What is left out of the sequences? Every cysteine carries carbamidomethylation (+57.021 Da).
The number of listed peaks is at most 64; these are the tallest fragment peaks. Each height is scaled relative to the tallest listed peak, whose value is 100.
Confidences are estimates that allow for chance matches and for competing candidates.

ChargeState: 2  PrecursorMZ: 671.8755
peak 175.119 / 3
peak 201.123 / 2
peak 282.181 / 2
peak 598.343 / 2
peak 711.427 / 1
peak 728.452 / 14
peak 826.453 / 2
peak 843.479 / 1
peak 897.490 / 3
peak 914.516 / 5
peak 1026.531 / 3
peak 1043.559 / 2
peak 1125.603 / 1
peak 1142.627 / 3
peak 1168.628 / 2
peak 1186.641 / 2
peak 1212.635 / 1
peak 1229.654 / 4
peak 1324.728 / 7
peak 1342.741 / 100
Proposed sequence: LSVEADINGLRR, probability 0.99
Modified residues: none
Share of listed intensity explained: 95%
Bonds covered: 7 of 11
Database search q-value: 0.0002
Neutral mass: 1341.736 Da
Annotation:
175.119 y1
728.452 y6
843.479 y7
914.516 y8
1043.559 y9
1142.627 y10
1229.654 y11
201.123 b2
1168.628 b11
598.343 y5-NH3
711.427 y6-NH3
826.453 y7-NH3
897.490 y8-NH3
1026.531 y9-NH3
1125.603 y10-NH3
1212.635 y11-NH3
282.181 b3-H2O
1342.741 p

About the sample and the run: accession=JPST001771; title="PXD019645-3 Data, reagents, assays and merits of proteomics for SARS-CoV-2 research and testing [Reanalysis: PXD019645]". Sample conditions: material: cells. Proteolytic enzyme: trypsin. Recorded on Orbitrap Fusion Lumos.